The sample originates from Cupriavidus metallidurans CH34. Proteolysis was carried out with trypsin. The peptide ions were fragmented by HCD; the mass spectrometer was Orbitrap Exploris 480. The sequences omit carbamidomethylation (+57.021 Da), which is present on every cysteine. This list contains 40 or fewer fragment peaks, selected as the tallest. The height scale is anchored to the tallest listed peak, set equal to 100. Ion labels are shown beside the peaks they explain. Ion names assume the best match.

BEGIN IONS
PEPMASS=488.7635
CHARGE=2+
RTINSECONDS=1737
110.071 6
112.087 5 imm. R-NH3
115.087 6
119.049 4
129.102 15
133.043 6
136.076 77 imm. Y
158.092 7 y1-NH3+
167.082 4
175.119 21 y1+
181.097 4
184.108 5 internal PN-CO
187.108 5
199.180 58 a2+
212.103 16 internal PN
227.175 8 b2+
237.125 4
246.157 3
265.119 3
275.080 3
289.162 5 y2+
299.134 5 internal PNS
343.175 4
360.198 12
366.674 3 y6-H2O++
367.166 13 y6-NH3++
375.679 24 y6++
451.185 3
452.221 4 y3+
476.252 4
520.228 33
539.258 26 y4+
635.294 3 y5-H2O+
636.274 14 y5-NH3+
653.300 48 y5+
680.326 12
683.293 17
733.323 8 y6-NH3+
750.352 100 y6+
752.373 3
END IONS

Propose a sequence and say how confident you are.
IIPNSYNR [very high, 99%]
Likely also present: KTYTADVYCNAR, charge 3, m/z 487.90; its peaks: y2+ 246.16, y3+ 360.20, y4+ 520.23, b6+ 680.33, y5+ 683.29